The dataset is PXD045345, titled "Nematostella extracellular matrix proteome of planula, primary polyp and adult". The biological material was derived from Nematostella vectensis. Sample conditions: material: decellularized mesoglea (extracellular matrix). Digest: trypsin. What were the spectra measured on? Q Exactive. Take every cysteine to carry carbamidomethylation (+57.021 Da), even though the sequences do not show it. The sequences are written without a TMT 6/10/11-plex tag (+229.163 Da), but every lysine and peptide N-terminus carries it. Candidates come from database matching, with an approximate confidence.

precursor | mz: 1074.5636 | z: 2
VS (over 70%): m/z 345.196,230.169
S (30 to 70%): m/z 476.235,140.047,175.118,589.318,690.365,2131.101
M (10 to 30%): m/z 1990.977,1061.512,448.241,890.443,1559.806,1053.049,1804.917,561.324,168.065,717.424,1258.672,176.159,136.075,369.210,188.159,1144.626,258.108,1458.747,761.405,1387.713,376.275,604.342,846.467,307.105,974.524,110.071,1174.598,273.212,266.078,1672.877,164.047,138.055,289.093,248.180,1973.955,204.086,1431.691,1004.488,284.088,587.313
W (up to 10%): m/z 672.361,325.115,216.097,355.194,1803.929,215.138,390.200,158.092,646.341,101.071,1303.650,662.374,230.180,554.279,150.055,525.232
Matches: {"DMLTAENGIQEINTTLR": "confident, 99%"}
Elemental formula: C87[13C]4H155N24[15N]O32S
Precursor mass error: +1.5 ppm
Protein match: U3 small nucleolar RNA-associated protein 13 C-terminal domain-containing protein (NEMVEDRAFT_v1g217387, A7STS6)
Location: 709-725
Observed mass: 2147.113 Da
Stretches of unproven order: N13-L16
Ions assigned:
- 175.118: y1
- 604.342: y5
- 717.424: y6
- 846.467: y7
- 974.524: y8
- 1144.626: y10
- 1258.672: y11
- 1387.713: y12
- 1458.747: y13
- 1559.806: y14
- 1672.877: y15
- 1803.929: y16
- 345.196: b1
- 476.235: b2
- 589.318: b3
- 690.365: b4
- 761.405: b5
- 890.443: b6
- 1004.488: b7
- 1061.512: b8
- 1174.598: b9
- 1431.691: b11
- 158.092: y1-NH3
- 587.313: y5-NH3
- 672.361: b4-H2O
- 448.241: a2
- 561.324: a3
- 662.374: a4
- 215.138: LT internal
- 216.097: NT internal
- 258.108: QE internal
- 101.071: imm. Q
- 230.169: whole tag